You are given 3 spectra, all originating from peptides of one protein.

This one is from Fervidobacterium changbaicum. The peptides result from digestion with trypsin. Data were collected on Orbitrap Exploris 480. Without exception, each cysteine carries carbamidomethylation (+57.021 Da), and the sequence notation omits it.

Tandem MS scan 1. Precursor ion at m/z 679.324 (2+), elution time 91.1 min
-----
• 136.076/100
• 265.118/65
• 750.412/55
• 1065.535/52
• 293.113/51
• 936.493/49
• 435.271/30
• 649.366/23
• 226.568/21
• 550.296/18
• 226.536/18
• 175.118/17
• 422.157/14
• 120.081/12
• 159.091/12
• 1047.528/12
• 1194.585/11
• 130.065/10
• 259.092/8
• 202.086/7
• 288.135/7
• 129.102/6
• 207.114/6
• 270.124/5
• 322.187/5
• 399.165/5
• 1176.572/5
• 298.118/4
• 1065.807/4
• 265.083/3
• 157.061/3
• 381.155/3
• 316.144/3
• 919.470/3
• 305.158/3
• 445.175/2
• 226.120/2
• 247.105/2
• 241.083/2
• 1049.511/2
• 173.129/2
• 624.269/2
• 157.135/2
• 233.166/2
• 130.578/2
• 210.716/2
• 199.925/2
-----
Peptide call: YEEWTVDLFR (confident)
Identified fragments:
immonium F: 120.08
immonium Y: 136.08
immonium W: 159.09
y1: 175.12
internal EE-H2O: 241.08
internal EE: 259.09
a2: 265.12
internal WT-H2O: 270.12
internal WT: 288.14
b2: 293.11
y2-NH3: 305.16
y2: 322.19
b3: 422.16
y3: 435.27
internal EEW: 445.18
y4: 550.30
y5: 649.37
y6: 750.41
y7-NH3: 919.47
y7: 936.49
y8-H2O: 1047.53
y8: 1065.54
y9-H2O: 1176.57
y9: 1194.59

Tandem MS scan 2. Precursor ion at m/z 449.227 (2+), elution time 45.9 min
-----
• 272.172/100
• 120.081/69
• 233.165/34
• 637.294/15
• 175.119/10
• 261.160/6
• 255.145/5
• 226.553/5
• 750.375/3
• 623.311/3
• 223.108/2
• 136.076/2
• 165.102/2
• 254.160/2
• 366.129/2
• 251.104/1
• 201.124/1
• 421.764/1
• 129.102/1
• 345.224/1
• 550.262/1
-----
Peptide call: FLSYDPR (confident)
Identified fragments:
immonium F: 120.08
immonium Y: 136.08
y1: 175.12
internal LS: 201.12
internal SY-CO: 223.11
a2: 233.17
internal SY: 251.10
y2-H2O: 254.16
y2-NH3: 255.15
b2: 261.16
y2: 272.17
internal SYD: 366.13
y4: 550.26
y5: 637.29
y6: 750.38

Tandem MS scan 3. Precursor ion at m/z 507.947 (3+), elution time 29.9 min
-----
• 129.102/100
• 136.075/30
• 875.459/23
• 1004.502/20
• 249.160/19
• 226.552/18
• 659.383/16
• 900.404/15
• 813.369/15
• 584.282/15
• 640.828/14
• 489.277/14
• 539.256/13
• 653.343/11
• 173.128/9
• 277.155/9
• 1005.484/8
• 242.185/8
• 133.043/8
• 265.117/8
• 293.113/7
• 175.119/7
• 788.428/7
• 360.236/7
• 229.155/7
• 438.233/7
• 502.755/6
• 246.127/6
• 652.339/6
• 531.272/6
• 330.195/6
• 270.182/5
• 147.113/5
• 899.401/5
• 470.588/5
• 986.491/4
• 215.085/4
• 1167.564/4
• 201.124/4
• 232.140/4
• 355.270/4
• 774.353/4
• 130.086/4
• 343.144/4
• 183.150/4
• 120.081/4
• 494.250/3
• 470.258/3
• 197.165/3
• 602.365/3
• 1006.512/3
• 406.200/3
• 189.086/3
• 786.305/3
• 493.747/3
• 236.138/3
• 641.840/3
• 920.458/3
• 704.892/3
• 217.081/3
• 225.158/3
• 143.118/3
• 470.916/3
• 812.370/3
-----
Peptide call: LKLYESEGIEKGR (confident)
Identified fragments:
immonium Y: 136.08
y1: 175.12
b2-NH3: 225.16
y2: 232.14
y4-H2O^2+: 236.14
b2: 242.19
y6^2+: 330.20
b3: 355.27
y3: 360.24
internal LYE: 406.20
y8^2+: 438.23
y4: 489.28
y9-H2O^2+: 493.75
y9-H2O^2+ 13C: 494.25
y9^2+: 502.76
y10^2+: 584.28
y5: 602.37
y11^2+: 640.83
y6: 659.38
y7: 788.43
y8: 875.46
y9-H2O: 986.49
y9: 1004.50
y10: 1167.56

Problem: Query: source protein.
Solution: Carbohydrate ABC transporter substrate-binding protein (CBS1_00525, A0ABX5QPJ0).

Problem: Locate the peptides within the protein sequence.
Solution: YEEWTVDLFR (153-162), FLSYDPR (324-330), LKLYESEGIEKGR (336-348).

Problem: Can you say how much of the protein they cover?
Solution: Coverage = 30/462 residues = 6%.